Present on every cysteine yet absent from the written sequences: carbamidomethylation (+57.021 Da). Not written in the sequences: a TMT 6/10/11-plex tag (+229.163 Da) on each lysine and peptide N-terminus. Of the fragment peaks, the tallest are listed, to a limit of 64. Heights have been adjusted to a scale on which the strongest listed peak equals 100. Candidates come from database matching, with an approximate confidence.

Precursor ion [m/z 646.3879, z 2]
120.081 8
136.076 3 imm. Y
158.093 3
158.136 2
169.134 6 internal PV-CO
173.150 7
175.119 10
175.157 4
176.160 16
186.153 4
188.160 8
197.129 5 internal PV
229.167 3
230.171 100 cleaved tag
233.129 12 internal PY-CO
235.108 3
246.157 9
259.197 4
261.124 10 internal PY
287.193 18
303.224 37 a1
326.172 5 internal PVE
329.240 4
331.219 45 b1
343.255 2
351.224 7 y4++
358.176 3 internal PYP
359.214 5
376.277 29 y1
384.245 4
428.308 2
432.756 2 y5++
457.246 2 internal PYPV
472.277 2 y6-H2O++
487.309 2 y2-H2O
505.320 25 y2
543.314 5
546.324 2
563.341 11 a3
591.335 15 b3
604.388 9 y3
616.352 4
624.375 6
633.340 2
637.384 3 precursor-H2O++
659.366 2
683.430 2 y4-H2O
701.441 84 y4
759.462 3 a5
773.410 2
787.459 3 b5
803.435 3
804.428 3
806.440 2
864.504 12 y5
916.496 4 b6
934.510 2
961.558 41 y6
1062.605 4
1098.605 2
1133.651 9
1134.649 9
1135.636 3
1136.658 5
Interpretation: TPYPVEK
Confidence in the match: 99%
Molecular formula: C55[13C]8H100N10[15N]2O16; Mass error: +1.8 ppm; Intensity explained: 73%; Bonds covered: 6 of 6; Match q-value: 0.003; Taxon: Saccharomyces cerevisiae; Specificity: one end was not made by the enzyme

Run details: The sample analysed here came from Saccharomyces cerevisiae. Sample details: strain: BY4743 (diploid); material: isolated nuclei. The protein sample was treated with trypsin for digestion. Mass spectrometer: Q Exactive.